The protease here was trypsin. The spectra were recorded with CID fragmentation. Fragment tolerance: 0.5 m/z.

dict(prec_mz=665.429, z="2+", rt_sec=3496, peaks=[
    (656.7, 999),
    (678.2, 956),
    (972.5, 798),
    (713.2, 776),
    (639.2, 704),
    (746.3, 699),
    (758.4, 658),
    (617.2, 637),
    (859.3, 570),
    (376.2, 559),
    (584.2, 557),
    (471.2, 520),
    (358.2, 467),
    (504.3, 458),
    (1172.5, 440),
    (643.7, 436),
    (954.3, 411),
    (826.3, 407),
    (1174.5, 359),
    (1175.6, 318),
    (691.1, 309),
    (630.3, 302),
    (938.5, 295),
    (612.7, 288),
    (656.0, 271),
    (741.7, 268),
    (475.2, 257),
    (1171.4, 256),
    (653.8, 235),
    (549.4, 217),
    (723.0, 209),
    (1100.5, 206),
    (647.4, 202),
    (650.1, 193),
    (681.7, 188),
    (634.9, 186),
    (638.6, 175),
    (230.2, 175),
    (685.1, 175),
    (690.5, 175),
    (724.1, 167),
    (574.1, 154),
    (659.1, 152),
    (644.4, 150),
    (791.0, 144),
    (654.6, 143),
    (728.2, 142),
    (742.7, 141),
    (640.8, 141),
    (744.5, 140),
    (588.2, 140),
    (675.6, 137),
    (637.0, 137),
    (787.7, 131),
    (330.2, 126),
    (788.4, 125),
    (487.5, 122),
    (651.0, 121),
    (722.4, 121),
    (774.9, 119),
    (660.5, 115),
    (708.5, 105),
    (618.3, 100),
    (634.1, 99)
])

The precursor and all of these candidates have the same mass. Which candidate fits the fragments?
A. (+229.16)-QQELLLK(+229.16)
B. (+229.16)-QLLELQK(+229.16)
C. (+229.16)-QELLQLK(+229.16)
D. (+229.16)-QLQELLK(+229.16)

B = (+229.16)-QLLELQK(+229.16).

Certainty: 90%
Other contenders: (+229.16)-QLLEIQK(+229.16) [10%]
Labelled peaks for the first candidate:
  972.5 y6
  713.2 b4
  746.3 y4
  617.2 y3
  859.3 y5
  376.2 y1
  584.2 b3
  471.2 b2
  358.2 b1
  504.3 y2
  954.3 b6
  826.3 b5
  728.2 y4-H2O
  330.2 a1
  618.3 y3 isotope